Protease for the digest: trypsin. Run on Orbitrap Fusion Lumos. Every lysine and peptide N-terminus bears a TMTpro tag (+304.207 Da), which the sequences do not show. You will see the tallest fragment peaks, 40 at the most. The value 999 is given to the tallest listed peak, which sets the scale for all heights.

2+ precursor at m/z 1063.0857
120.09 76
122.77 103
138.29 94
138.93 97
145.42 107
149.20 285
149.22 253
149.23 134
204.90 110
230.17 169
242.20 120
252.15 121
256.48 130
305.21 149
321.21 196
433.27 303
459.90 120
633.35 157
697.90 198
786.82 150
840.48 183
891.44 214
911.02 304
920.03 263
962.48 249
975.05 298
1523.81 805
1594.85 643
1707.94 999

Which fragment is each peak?
mz,ion
433.27,b1 +Q
633.35,b3 +EA
891.44,b5 +EE
962.48,b6 +A
697.90,b7++ +K
1523.81,b8 +E
1594.85,b9 +A
1707.94,b10 +L
911.02,b11++ +L
975.05,b12++ +Q
305.21,cleaved tag

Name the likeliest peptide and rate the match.
- QEAEEAKEALLQAS | confident

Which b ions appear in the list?
b1, b3, b5, b6, b7, b8, b9, b10, b11 and b12.

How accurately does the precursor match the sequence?
m/z calculated: 1063.0853. Resulting error: +0.4 ppm.